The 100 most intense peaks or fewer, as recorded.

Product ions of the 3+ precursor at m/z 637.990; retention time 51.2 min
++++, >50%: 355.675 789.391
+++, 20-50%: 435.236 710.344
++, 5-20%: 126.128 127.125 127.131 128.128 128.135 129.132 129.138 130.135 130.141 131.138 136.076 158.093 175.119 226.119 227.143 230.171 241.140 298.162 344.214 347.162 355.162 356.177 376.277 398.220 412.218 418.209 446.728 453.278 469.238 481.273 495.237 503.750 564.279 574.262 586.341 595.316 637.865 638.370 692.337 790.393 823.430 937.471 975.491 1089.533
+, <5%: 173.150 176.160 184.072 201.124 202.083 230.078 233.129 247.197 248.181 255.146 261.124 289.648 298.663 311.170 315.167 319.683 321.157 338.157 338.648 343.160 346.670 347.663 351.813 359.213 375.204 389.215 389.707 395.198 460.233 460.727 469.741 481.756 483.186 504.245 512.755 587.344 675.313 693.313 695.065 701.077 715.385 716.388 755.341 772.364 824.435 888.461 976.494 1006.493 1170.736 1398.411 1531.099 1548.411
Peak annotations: y1 +R (175.119), y3 +PY (435.236), y4 +E (564.279), y5 +Q (692.337), y5++ (346.670), y6 +P (789.391), y6++ (395.198), y7 +V (888.461), y8 +S (975.491), y9 +N (1089.533), b1 +(tmt)-N (344.214), b2 +H (481.273), b2++ (241.140), b3 +N (595.316), b3++ (298.162), b4 +D (710.344), b4++ (355.675), b5 +L (823.430), b5++ (412.218), b6 +N (937.471), b6++ (469.238), b7++ +S (512.755), y1-NH3 (158.093), y2-NH3 (321.157), y3-NH3 (418.209), y5-NH3 (675.313), y5-NH3++ (338.157), y6-NH3 (772.364), b3-NH3++ (289.648), b4-NH3 (693.313), b4-NH3++ (347.162), b6-H2O++ (460.233), b6-NH3++ (460.727), b7-H2O (1006.493), b7-H2O++ (503.750), b7-NH3++ (504.245), a2 (453.278), internal NS-H2O (184.072), internal NS (202.083), internal PQ (226.119), internal ND (230.078), internal PY-CO (233.129), internal PY (261.124), internal LNS (315.167), internal NDL (343.160), internal PQE (355.162), imm. Y (136.076), intact tag (230.171), reporter (126.128), reporter (127.125), reporter (127.131), reporter (128.128), reporter (128.135), reporter (129.132), reporter (129.138), reporter (130.135), reporter (130.141), reporter (131.138), b3++ isotope (298.663), b4-NH3++ isotope (347.663), b4++ isotope (356.177), b6++ isotope (469.741), y6 isotope (790.393), b5 isotope (824.435), y8 isotope (976.494)
Putative IDs: {"(tmt)-NHNDLNSVPQEPYR": 0.99}
Mods: a TMT 6/10/11-plex tag on the N-terminus | Molecular formula: C79[13C]4H127N24[15N]O27 | Matched intensity: 82% | From protein: Lysosomal alpha-glucosidase (Gaa, P70699) | Protein positions: 673-686 | Neutral mass: 1910.948 Da

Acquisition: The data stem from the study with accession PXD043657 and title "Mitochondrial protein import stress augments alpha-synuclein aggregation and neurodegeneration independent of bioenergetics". Sample species: Mus musculus. Recorded for this sample: material: spinal cord, Triton X-100 insoluble fraction; extract: 0.5% Triton X-100 insoluble fraction. Cleaved with trypsin. Which instrument? Orbitrap Fusion Lumos.